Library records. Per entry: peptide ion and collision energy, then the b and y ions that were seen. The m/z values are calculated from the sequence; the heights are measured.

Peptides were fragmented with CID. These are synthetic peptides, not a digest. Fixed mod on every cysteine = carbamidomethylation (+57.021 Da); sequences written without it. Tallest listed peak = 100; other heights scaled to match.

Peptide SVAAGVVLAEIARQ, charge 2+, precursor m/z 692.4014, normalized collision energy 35
1. 258.145 / 1 (b3)
2. 303.178 / 9 (y2)
3. 329.182 / 1 (b4)
4. 374.215 / 4 (y3)
5. 386.203 / 1 (b5)
6. 450.269 / 1 (y8^2+)
7. 485.272 / 3 (b6)
8. 487.299 / 4 (y4)
9. 528.314 / 1 (y10^2+)
10. 563.833 / 1 (y11^2+)
11. 584.340 / 7 (b7)
12. 599.351 / 5 (y12^2+)
13. 616.341 / 5 (y5)
14. 619.367 / 100 (b13^2+)
15. 648.885 / 2 (y13^2+)
16. 687.378 / 1 (y6)
17. 697.424 / 2 (b8)
18. 768.461 / 5 (b9)
19. 800.462 / 4 (y7)
20. 897.504 / 5 (b10)
21. 899.531 / 4 (y8)
22. 998.599 / 1 (y9)
23. 1010.588 / 7 (b11)
24. 1055.621 / 1 (y10)
25. 1081.625 / 16 (b12)
26. 1126.658 / 1 (y11)
27. 1197.695 / 1 (y12)
28. 1237.726 / 9 (b13)
29. 1296.763 / 1 (y13)

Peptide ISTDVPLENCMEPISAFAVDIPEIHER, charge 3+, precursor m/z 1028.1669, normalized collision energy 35
1. 304.162 / 4 (y2)
2. 390.704 / 3 (y6^2+)
3. 417.198 / 5 (b4)
4. 441.220 / 9 (y3)
5. 447.246 / 8 (y7^2+)
6. 504.759 / 2 (y8^2+)
7. 516.266 / 39 (b5)
8. 554.293 / 10 (y9^2+)
9. 554.305 / 10 (y4)
10. 589.812 / 4 (y10^2+)
11. 613.319 / 4 (b6)
12. 663.346 / 8 (y11^2+)
13. 683.347 / 3 (y5)
14. 698.865 / 2 (y12^2+)
15. 726.403 / 6 (b7)
16. 742.381 / 6 (y13^2+)
17. 780.400 / 100 (y6)
18. 847.449 / 30 (y15^2+)
19. 855.446 / 16 (b8)
20. 893.484 / 34 (y7)
21. 969.489 / 5 (b9)
22. 977.491 / 13 (y17^2+)
23. 1008.511 / 41 (y8)
24. 1107.579 / 15 (y9)
25. 1114.527 / 60 (y19^2+)
26. 1129.519 / 2 (b10)
27. 1178.616 / 27 (y10)
28. 1179.049 / 27 (y20^2+)
29. 1325.685 / 12 (y11)
30. 1333.651 / 15 (y23^2+)
31. 1389.603 / 22 (b12)
32. 1391.165 / 15 (y24^2+)
33. 1396.722 / 2 (y12)
34. 1441.689 / 14 (y25^2+)
35. 1483.754 / 3 (y13)
36. 1485.205 / 5 (y26^2+)
37. 1486.655 / 1 (b13)
38. 1599.739 / 10 (b14)
39. 1686.771 / 2 (b15)
40. 1693.891 / 5 (y15)
41. 1757.808 / 1 (b16)
42. 1822.933 / 1 (y16)
43. 1904.877 / 1 (b17)
44. 1975.914 / 2 (b18)

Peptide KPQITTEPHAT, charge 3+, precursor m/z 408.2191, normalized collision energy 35
1. 120.066 / 1 (y1)
2. 191.103 / 1 (y2)
3. 213.111 / 7 (y4^2+)
4. 226.155 / 2 (b2)
5. 234.152 / 1 (b4^2+)
6. 277.632 / 2 (y5^2+)
7. 284.676 / 24 (b5^2+)
8. 328.156 / 11 (y6^2+)
9. 328.162 / 11 (y3)
10. 335.200 / 4 (b6^2+)
11. 354.214 / 2 (b3)
12. 378.680 / 6 (y7^2+)
13. 399.721 / 100 (b7^2+)
14. 425.214 / 76 (y4)
15. 435.222 / 1 (y8^2+)
16. 448.248 / 1 (b8^2+)
17. 467.298 / 7 (b4)
18. 499.251 / 2 (y9^2+)
19. 516.777 / 1 (b9^2+)
20. 547.777 / 1 (y10^2+)
21. 554.257 / 14 (y5)
22. 568.345 / 9 (b5)
23. 655.305 / 21 (y6)
24. 669.393 / 5 (b6)
25. 756.352 / 2 (y7)
26. 798.436 / 3 (b7)

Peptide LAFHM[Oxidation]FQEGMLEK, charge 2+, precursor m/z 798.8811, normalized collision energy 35
1. 276.155 / 9 (y2)
2. 332.197 / 5 (b3)
3. 353.676 / 5 (y6^2+)
4. 382.183 / 3 (b6^2+)
5. 389.239 / 16 (y3)
6. 446.213 / 5 (b7^2+)
7. 469.256 / 29 (b4)
8. 491.239 / 1 (y8^2+)
9. 520.280 / 8 (y4)
10. 539.245 / 13 (b9^2+)
11. 577.301 / 41 (y5)
12. 604.765 / 6 (b10^2+)
13. 616.291 / 19 (b5)
14. 633.286 / 100 (y10^2+)
15. 661.307 / 6 (b11^2+)
16. 706.820 / 83 (y11^2+)
17. 725.828 / 6 (b12^2+)
18. 742.339 / 27 (y12^2+)
19. 763.360 / 39 (b6)
20. 834.403 / 19 (y7)
21. 891.418 / 17 (b7)
22. 981.471 / 68 (y8)
23. 1020.461 / 22 (b8)
24. 1077.482 / 9 (b9)
25. 1128.506 / 64 (y9)
26. 1208.523 / 29 (b10)
27. 1265.565 / 14 (y10)
28. 1321.607 / 25 (b11)
29. 1412.634 / 3 (y11)
30. 1450.649 / 23 (b12)

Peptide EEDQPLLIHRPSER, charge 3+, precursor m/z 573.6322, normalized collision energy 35
1. 175.119 / 1 (y1)
2. 196.100 / 1 (y3^2+)
3. 259.092 / 1 (b2)
4. 304.162 / 1 (y2)
5. 322.677 / 4 (y5^2+)
6. 374.119 / 2 (b3)
7. 391.194 / 12 (y3)
8. 391.207 / 12 (y6^2+)
9. 447.749 / 32 (y7^2+)
10. 488.246 / 13 (y4)
11. 502.178 / 2 (b4)
12. 504.291 / 12 (y8^2+)
13. 538.275 / 1 (b9^2+)
14. 560.833 / 3 (y9^2+)
15. 599.231 / 1 (b5)
16. 609.359 / 100 (y10^2+)
17. 616.325 / 1 (b10^2+)
18. 644.347 / 1 (y5)
19. 664.852 / 2 (b11^2+)
20. 673.389 / 8 (y11^2+)
21. 708.367 / 1 (b12^2+)
22. 712.315 / 1 (b6)
23. 730.902 / 19 (y12^2+)
24. 772.889 / 1 (b13^2+)
25. 781.406 / 1 (y6)
26. 795.423 / 1 (y13^2+)
27. 825.399 / 1 (b7)
28. 894.490 / 1 (y7)
29. 938.483 / 1 (b8)
30. 1075.542 / 1 (b9)

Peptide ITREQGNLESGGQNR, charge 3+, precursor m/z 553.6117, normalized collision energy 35
1. 175.119 / 1 (y1)
2. 186.124 / 1 (b3^2+)
3. 209.114 / 1 (y3^2+)
4. 215.139 / 2 (b2)
5. 266.135 / 1 (y5^2+)
6. 289.162 / 5 (y2)
7. 309.651 / 12 (y6^2+)
8. 314.674 / 1 (b5^2+)
9. 343.185 / 1 (b6^2+)
10. 371.240 / 3 (b3)
11. 374.173 / 6 (y7^2+)
12. 400.206 / 10 (b7^2+)
13. 417.220 / 6 (y3)
14. 430.715 / 11 (y8^2+)
15. 456.749 / 41 (b8^2+)
16. 474.242 / 22 (y4)
17. 487.736 / 4 (y9^2+)
18. 500.283 / 6 (b4)
19. 516.247 / 7 (y10^2+)
20. 521.270 / 68 (b9^2+)
21. 531.263 / 49 (y5)
22. 564.786 / 16 (b10^2+)
23. 580.276 / 1 (y11^2+)
24. 593.297 / 9 (b11^2+)
25. 618.295 / 100 (y6)
26. 621.807 / 4 (b12^2+)
27. 628.341 / 5 (b5)
28. 644.797 / 2 (y12^2+)
29. 685.363 / 7 (b6)
30. 685.837 / 7 (b13^2+)
31. 722.848 / 8 (y13^2+)
32. 742.858 / 4 (b14^2+)
33. 747.338 / 37 (y7)
34. 773.372 / 12 (y14^2+)
35. 799.406 / 15 (b7)
36. 860.422 / 6 (y8)
37. 912.490 / 10 (b8)
38. 1031.486 / 1 (y10)
39. 1041.532 / 6 (b9)
40. 1128.564 / 1 (b10)
41. 1185.586 / 1 (b11)

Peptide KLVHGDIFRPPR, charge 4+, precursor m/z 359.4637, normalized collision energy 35
1. 136.589 / 1 (y2^2+)
2. 171.131 / 2 (b3^2+)
3. 175.119 / 7 (y1)
4. 175.780 / 1 (y4^3+)
5. 179.117 / 1 (b5^3+)
6. 185.116 / 5 (y3^2+)
7. 217.459 / 21 (b6^3+)
8. 239.660 / 4 (b4^2+)
9. 242.186 / 1 (b2)
10. 255.154 / 1 (b7^3+)
11. 263.166 / 1 (y4^2+)
12. 268.171 / 1 (b5^2+)
13. 272.172 / 1 (y2)
14. 304.176 / 1 (b8^3+)
15. 319.847 / 1 (y8^3+)
16. 325.685 / 2 (b6^2+)
17. 336.701 / 6 (y5^2+)
18. 341.255 / 6 (b3)
19. 356.210 / 1 (b9^3+)
20. 365.533 / 55 (y9^3+)
21. 369.224 / 7 (y3)
22. 382.227 / 1 (b7^2+)
23. 393.243 / 21 (y6^2+)
24. 398.556 / 37 (y10^3+)
25. 436.251 / 100 (y11^3+)
26. 450.756 / 14 (y7^2+)
27. 478.314 / 1 (b4)
28. 479.267 / 94 (y8^2+)
29. 525.326 / 1 (y4)
30. 533.811 / 1 (b9^2+)
31. 535.335 / 1 (b5)
32. 547.796 / 17 (y9^2+)
33. 582.338 / 1 (b10^2+)
34. 597.331 / 1 (y10^2+)
35. 630.864 / 1 (b11^2+)
36. 650.362 / 1 (b6)
37. 672.394 / 1 (y5)
38. 785.478 / 1 (y6)

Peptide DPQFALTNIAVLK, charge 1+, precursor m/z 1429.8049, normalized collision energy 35
1. 430.302 / 1 (y4)
2. 488.214 / 1 (b4)
3. 543.386 / 1 (y5)
4. 559.251 / 2 (b5)
5. 657.429 / 3 (y6)
6. 672.335 / 4 (b6)
7. 758.477 / 4 (y7)
8. 773.383 / 3 (b7)
9. 871.561 / 3 (y8)
10. 887.426 / 4 (b8)
11. 942.598 / 3 (y9)
12. 1000.510 / 15 (b9)
13. 1071.547 / 13 (b10)
14. 1089.667 / 3 (y10)
15. 1170.615 / 18 (b11)
16. 1217.725 / 4 (y11)
17. 1283.699 / 10 (b12)
18. 1314.778 / 100 (y12)

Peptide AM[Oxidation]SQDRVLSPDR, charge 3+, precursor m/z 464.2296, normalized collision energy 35
1. 175.119 / 3 (y1)
2. 194.103 / 1 (y3^2+)
3. 219.080 / 6 (b2)
4. 237.619 / 1 (y4^2+)
5. 290.146 / 1 (y2)
6. 294.161 / 1 (y5^2+)
7. 306.112 / 1 (b3)
8. 343.695 / 1 (y6^2+)
9. 353.153 / 2 (b6^2+)
10. 387.199 / 8 (y3)
11. 402.687 / 10 (b7^2+)
12. 421.746 / 4 (y7^2+)
13. 434.170 / 3 (b4)
14. 474.231 / 20 (y4)
15. 479.259 / 3 (y8^2+)
16. 502.745 / 3 (b9^2+)
17. 543.289 / 6 (y9^2+)
18. 549.197 / 1 (b5)
19. 551.271 / 1 (b10^2+)
20. 586.805 / 100 (y10^2+)
21. 587.315 / 100 (y5)
22. 608.785 / 2 (b11^2+)
23. 660.322 / 3 (y11^2+)
24. 686.383 / 1 (y6)
25. 705.298 / 2 (b6)
26. 804.367 / 2 (b7)
27. 842.484 / 1 (y7)
28. 917.451 / 1 (b8)
29. 957.511 / 1 (y8)
30. 1004.483 / 1 (b9)